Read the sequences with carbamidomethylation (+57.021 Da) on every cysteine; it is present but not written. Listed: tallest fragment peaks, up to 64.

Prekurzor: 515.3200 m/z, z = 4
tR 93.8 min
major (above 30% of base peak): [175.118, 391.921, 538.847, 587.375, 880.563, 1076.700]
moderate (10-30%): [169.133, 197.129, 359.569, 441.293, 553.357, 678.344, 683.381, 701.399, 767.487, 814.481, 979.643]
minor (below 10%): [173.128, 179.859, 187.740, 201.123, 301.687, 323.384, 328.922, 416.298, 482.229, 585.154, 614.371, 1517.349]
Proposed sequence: KQMLISLAPPVLTLHLKR (near certain, 99%)
Molecular formula: C95H168N26O22S | Theoretical neutral mass: 2057.2547 Da | Precursor mass error: -1.9 ppm | Backbone bonds with an ion: 11 of 17
Peak annotations: y10^2 = 587.375 | y9^2 = 538.847 | y9 = 1076.700 | y10^3 = 391.921 | y7 = 880.563 | y1 = 175.118 | internal PV-CO = 169.133 | b6 = 701.399 | b7 = 814.481 | y4 = 553.357 | b6-H2O = 683.381 | y8 = 979.643 | internal PV = 197.129 | y6 = 767.487 | y9^3 = 359.569 | y3 = 416.298 | b5 = 614.371 | internal IS-CO = 173.128 | internal IS = 201.123

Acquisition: The sample analysed here came from Homo sapiens. Experimental condition: material: cultured cells; fraction: HILIC fraction 10. Digestion enzyme: trypsin. Fragmentation = HCD.